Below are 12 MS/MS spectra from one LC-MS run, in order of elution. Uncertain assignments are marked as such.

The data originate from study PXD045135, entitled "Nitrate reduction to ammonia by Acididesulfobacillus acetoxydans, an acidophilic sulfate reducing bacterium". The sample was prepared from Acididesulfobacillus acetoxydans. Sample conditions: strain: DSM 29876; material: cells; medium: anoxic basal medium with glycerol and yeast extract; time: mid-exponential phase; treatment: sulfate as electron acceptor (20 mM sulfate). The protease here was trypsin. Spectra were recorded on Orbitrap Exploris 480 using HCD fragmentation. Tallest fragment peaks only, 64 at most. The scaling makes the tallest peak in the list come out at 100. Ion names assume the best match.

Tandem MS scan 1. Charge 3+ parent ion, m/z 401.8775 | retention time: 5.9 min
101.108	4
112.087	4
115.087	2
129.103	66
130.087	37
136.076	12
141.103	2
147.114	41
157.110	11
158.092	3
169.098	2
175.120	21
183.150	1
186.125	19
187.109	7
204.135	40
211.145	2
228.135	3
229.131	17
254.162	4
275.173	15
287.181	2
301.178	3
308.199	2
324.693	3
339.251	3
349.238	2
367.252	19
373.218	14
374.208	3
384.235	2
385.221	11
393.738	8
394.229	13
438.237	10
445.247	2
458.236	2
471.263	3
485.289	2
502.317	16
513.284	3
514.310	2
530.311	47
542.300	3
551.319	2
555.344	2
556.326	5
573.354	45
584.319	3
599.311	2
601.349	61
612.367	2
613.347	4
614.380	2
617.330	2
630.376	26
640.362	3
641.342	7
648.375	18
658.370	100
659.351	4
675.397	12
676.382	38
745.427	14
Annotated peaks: y1 +K (147.114), b4 (458.236), y1-H2O (129.103), y1-NH3 (130.087), imm. K (101.108), imm. R-NH3 (112.087), imm. Y (136.076)
First choice: RTEALGYHEK, 0.60; alternatively other, 0.40
Probable second peptide in the scan: RPIYAGK, 2+, precursor 402.74. Ions: y2 (204.135), b2 (254.162), y3 (275.173), y4 (438.237), b4 (530.311), y5 (551.319), b5 (601.349), y6 (648.375), b6 (658.370)

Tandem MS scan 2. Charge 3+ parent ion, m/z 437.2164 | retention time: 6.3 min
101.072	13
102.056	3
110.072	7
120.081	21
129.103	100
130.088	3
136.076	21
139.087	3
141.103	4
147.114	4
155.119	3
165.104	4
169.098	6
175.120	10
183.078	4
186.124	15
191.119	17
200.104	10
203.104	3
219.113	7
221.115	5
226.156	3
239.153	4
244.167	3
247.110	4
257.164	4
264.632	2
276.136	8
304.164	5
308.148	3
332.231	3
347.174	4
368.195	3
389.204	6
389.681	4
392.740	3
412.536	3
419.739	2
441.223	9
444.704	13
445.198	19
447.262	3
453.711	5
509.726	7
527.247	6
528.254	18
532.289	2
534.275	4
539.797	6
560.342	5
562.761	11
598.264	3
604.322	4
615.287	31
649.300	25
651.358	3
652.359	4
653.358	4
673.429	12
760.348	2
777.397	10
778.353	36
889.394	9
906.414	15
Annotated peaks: y1 +R (175.120), y2 +E (304.164), y3 +H (441.223), y3²⁺ (221.115), y4 +S (528.254), y4²⁺ (264.632), y5 +S (615.287), y5²⁺ (308.148), y6 +Y (778.353), y6²⁺ (389.681), y7 +Q (906.414), y7²⁺ (453.711), y8²⁺ +F (527.247), y9²⁺ +A (562.761), b2 +GK (186.124), b3 +A (257.164), b5 +FQ (532.289), y5-NH3 (598.264), y6-H2O (760.348), y7-NH3 (889.394), y7-H2O²⁺ (444.704), y7-NH3²⁺ (445.198), b2-NH3 (169.098), b3-H2O (239.153), internal-AF-CO (191.119), internal-AF (219.113), internal-FQ (276.136), internal-AFQ (347.174), imm. Q (101.072), imm. E (102.056), imm. H (110.072), imm. F (120.081), imm. Y (136.076)
First choice: GKAFQYSSHER, 0.99
Formula: C57H84N18O18 | Matched intensity: 57% | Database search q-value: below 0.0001 | Protein's organism: Acididesulfobacillus acetoxydans

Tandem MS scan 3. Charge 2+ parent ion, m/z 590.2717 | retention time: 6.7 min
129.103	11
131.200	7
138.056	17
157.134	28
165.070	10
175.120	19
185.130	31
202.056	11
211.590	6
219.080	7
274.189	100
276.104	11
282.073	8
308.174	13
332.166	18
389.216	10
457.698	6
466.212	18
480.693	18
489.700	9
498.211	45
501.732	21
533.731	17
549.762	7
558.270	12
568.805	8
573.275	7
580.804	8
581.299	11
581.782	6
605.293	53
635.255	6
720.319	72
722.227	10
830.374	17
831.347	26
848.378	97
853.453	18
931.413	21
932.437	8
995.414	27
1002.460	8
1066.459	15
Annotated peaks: y1 +R (175.120), y2 +V (274.189), y3 +D (389.216), y5 +SE (605.293), y6 +D (720.319), y7 +Q (848.378), y8 +M(ox) (995.414), y8²⁺ (498.211), y9 +A (1066.459), y9²⁺ (533.731), b2 +LA (185.130), b3 +M(ox) (332.166), y7-H2O (830.374), y7-NH3 (831.347), y8-CH4SO (931.413), y8-CH4SO²⁺ (466.212), y8-NH3²⁺ (489.700), y9-CH4SO (1002.460), y9-CH4SO²⁺ (501.732), a2 (157.134), parent-CH4SO²⁺ (558.270), internal-AM(ox) (219.080), internal-M(ox)Q (276.104)
First choice: LAM(ox)QDSEDVR, 0.99
Formula: C46H78N14O20S | Matched intensity: 78% | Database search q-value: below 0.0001 | Protein's organism: Acididesulfobacillus acetoxydans

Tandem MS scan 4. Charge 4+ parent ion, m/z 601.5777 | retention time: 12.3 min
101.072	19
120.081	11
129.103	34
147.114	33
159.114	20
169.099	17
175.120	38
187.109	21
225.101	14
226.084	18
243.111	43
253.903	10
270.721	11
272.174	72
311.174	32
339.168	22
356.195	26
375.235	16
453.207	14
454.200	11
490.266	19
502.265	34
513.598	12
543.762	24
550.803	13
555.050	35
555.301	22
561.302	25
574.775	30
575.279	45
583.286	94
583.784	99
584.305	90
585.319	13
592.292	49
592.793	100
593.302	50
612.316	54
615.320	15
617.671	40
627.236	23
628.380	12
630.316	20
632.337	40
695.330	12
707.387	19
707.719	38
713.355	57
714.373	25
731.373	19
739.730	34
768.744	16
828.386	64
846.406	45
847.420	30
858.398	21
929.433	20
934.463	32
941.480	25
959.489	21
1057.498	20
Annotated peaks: y1 +R (175.120), y3 +SL (375.235), y4 +D (490.266), y5 +A (561.302), y6 +A (632.337), y8 +SQ (847.420), y9 +S (934.463), y21³⁺ (707.387), y22³⁺ +P (739.730), y22⁴⁺ (555.050), y23³⁺ +S (768.744), b2 +VS (187.109), y6-NH3 (615.320), y12-NH3²⁺ (592.793), b2-H2O (169.099), a2 (159.114), imm. Q (101.072), y22⁴⁺ M+1 (555.301), y21³⁺ M+1 (707.719)
First choice: VSPPQRPGASPKPAVSSQAADSLR, 0.90
Formula: C102H171N33O34 | Matched intensity: 29% | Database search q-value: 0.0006 | Protein's organism: Acididesulfobacillus acetoxydans

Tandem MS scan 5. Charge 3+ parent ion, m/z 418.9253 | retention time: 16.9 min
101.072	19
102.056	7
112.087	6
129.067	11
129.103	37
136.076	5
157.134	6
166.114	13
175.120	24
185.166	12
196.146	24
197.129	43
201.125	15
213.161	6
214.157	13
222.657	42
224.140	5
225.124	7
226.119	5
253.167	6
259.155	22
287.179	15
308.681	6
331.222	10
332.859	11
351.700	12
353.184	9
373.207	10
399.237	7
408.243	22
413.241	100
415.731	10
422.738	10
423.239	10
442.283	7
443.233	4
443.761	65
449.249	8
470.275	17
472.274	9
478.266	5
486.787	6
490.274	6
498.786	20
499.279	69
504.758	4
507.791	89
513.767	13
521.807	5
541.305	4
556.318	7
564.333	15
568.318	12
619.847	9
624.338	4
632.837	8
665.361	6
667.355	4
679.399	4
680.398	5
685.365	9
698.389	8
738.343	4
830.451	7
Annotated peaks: y1 +R (175.120), y9 (830.451), y9²⁺ (415.731), y10²⁺ +I (472.274), y11²⁺ +V (521.807), b2 +VL (213.161), a2 (185.166), imm. E (102.056), imm. R-NH3 (112.087)
First choice: VLVIGGEGKGLGR, 0.70; alternatively other, 0.30

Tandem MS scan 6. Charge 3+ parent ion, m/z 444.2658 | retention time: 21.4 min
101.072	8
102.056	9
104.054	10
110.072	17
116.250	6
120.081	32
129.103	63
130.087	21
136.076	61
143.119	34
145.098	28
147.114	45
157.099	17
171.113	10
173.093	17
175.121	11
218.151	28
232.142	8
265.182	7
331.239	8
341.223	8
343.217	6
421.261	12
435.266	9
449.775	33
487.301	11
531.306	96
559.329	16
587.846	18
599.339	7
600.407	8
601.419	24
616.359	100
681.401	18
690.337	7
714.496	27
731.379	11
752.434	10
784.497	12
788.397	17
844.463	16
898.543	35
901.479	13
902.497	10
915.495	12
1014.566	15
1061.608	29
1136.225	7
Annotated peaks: y1 +K (147.114), y2 +A (218.151), y3 +L (331.239), y7 (784.497), y8²⁺ +G (421.261), y9 +G (898.543), y9²⁺ (449.775), y10 +Y (1061.608), y10²⁺ (531.306), y11²⁺ +I (587.846), y12²⁺ +G (616.359), b2 +VG (157.099), y1-NH3 (130.087), a2 (129.103), internal-GI-CO (143.119), internal-GI (171.113), imm. Y (136.076)
First choice: VGIYGGPKDILAK, 0.99
Formula: C62H103N15O17 | Matched intensity: 61% | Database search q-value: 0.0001 | Protein's organism: Acididesulfobacillus acetoxydans

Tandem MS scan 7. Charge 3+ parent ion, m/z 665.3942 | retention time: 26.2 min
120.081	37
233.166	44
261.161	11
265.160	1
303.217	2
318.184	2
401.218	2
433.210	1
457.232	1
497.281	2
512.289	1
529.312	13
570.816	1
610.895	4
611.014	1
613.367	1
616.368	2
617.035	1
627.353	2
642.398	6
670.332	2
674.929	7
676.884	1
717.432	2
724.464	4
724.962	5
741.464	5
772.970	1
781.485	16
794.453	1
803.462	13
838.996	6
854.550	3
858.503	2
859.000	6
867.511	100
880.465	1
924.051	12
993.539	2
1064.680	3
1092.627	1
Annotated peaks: y2 +RK (303.217), y4 +PE (529.312), y4²⁺ (265.160), y5 +L (642.398), y6 +V (741.464), y7 +L (854.550), y9 +PL (1064.680), y10²⁺ +R (610.895), y11²⁺ +Q (674.929), y12²⁺ +V (724.464), y13²⁺ +N (781.485), y14²⁺ +D (838.996), y15²⁺ +G (867.511), y16²⁺ +L (924.051), y16³⁺ (616.368), b2 +FL (261.161), b3 +G (318.184), b4 +D (433.210), b10²⁺ (570.816), b11²⁺ +L (627.353), b12²⁺ +V (676.884), y4-NH3 (512.289), y13-NH3²⁺ (772.970), y15-H2O²⁺ (858.503), y15-NH3²⁺ (859.000), b8-NH3²⁺ (457.232), a2 (233.166), imm. F (120.081), y12²⁺ M+1 (724.962)
First choice: FLGDNVQRPLLVLPERK, 0.99
Formula: C91H152N26O24 | Matched intensity: 91% | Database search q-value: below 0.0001 | Protein's organism: Acididesulfobacillus acetoxydans

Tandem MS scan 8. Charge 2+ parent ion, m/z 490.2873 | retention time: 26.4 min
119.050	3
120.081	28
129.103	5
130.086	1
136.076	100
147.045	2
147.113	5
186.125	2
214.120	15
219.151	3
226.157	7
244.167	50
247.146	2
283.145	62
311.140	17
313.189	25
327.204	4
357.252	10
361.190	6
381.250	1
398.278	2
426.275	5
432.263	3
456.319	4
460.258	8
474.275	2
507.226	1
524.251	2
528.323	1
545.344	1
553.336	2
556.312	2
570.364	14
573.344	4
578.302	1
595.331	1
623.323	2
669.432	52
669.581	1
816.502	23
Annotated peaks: y1 +K (147.113), y2 +P (244.167), y3 +L (357.252), y4 +V (456.319), y5 +N (570.364), y6 +V (669.432), y7 +F (816.502), b2 +YF (311.140), b4 +VN (524.251), b5 +V (623.323), y1-H2O (129.103), y1-NH3 (130.086), y2-H2O (226.157), y5-NH3 (553.336), b4-NH3 (507.226), a2 (283.145), a5 (595.331), internal-VN-CO (186.125), internal-VN (214.120), internal-FV-CO (219.151), internal-FV (247.146), internal-VNV (313.189), internal-NVL (327.204), internal-FVN (361.190), internal-VNVL (426.275), internal-FVNV (460.258), imm. F (120.081), imm. Y (136.076)
First choice: YFVNVLPK, 0.99
Formula: C49H74N10O11 | Matched intensity: 95% | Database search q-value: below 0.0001 | Protein's organism: Acididesulfobacillus acetoxydans

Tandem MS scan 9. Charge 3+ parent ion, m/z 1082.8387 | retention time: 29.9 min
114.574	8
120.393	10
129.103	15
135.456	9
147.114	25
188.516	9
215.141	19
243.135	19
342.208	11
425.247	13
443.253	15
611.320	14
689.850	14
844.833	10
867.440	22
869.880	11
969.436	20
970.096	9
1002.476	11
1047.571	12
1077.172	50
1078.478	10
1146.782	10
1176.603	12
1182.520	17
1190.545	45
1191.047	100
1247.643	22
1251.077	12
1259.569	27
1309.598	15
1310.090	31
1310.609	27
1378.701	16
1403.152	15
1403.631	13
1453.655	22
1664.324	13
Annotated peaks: y1 +K (147.114), y9 (1047.571), y10 +E (1176.603), y11 +A (1247.643), y12 +M (1378.701), y12²⁺ (689.850), y21²⁺ (1190.545), y23²⁺ +TH (1309.598), b2 +EL (243.135), b3 +V (342.208), b4 +T (443.253), b7 +WTH (867.440), y1-H2O (129.103), b4-H2O (425.247), b5-H2O (611.320), a2 (215.141), parent-NH3³⁺ (1077.172), y21²⁺ M+1 (1191.047), y23²⁺ M+1 (1310.090)
First choice: ELVTWTHPANDEDTQMMAEDNLRMSLAK, 0.90
Formula: C136H216N38O48S3 | Matched intensity: 64% | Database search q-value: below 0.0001 | Protein's organism: Acididesulfobacillus acetoxydans

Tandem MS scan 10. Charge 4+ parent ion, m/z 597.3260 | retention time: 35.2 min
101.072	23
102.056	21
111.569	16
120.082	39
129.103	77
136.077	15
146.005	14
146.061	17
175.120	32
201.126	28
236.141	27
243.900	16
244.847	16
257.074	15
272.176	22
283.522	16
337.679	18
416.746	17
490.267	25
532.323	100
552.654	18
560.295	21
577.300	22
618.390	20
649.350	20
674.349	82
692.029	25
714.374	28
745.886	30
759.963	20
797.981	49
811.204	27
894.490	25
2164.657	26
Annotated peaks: y1 +R (175.120), y4 +DTV (490.267), y5 +S (577.300), y6 +P (674.349), y6²⁺ (337.679), b6 (714.374), a2 (201.126), imm. Q (101.072), imm. E (102.056)
First choice: IDEEKVLKWLTTGAQPSDTVR, 0.90
Formula: C105H172N28O35 | Matched intensity: 29% | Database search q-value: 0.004 | Protein's organism: Acididesulfobacillus acetoxydans

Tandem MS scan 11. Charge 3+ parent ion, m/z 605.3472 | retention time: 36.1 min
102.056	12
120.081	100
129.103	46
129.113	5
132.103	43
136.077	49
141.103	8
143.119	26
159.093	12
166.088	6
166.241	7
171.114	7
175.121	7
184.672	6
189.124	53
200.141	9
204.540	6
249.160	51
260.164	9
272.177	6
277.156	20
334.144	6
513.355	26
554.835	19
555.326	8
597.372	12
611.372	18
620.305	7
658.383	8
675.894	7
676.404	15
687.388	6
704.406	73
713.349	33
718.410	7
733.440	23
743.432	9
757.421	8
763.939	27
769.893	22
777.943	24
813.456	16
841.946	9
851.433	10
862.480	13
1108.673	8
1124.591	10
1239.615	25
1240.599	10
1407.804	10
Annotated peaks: y1 +L (132.103), y2 +G (189.124), y3 +A (260.164), b2 +KA (200.141), b11²⁺ (554.835), b12²⁺ +I (611.372), b13²⁺ +E (675.894), b14 +G (1407.804), b14²⁺ (704.406), b15²⁺ +F (777.943), b16²⁺ +A (813.456), y2-H2O (171.114), b3-H2O²⁺ (141.103), internal-EGF (334.144), imm. E (102.056), imm. F (120.081), imm. R (129.113)
First choice: KAVVTLRPGDAIEGFAGL, 0.90
Formula: C82H136N22O24 | Matched intensity: 44% | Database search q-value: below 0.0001 | Protein's organism: Acididesulfobacillus acetoxydans
Probable second peptide in the scan: IYLWDDFEGYPLRK, 3+, precursor 605.65. Ions: b2 (277.156), y4 (513.355), y6 (733.440), y7 (862.480), y10 (1239.615)

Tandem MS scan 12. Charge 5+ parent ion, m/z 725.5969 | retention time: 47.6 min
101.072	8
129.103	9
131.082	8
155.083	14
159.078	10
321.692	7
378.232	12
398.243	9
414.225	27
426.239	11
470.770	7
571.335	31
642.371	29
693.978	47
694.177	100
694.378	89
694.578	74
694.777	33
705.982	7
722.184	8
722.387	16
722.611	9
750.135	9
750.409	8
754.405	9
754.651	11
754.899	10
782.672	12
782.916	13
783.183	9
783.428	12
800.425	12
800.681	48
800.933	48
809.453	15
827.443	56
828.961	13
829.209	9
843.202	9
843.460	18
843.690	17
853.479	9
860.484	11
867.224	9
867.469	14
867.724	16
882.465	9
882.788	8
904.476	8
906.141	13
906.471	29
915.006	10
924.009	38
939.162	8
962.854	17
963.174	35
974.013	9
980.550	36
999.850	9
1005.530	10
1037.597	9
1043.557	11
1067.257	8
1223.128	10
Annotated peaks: y5 (571.335), y6 +A (642.371), y6²⁺ (321.692), y7²⁺ +L (378.232), y17²⁺ (974.013), y24³⁺ (882.465), y25³⁺ +A (906.141), y26³⁺ +V (939.162), y27³⁺ +A (962.854), y28³⁺ +Q (1005.530), y33⁵⁺ (693.978), b2 +TG (159.078), b5 +PGI (426.239), b9 (809.453), b17²⁺ (782.916), y1-H2O (129.103), y14-H2O²⁺ (800.425), a2 (131.082), a5 (398.243), parent-NH3⁵⁺ (722.184), imm. Q (101.072), y33⁵⁺ M+1 (694.177), y33⁵⁺ M+2 (694.378), y33⁵⁺ M+3 (694.578), parent-NH3⁵⁺ M+1 (722.387), y25³⁺ M+1 (906.471)
First choice: TGPGIAIQAVAEGKEAAISIERYLEGEDLAGNRPK, 0.90
Formula: C157H259N45O53 | Matched intensity: 49% | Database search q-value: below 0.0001 | Protein's organism: Acididesulfobacillus acetoxydans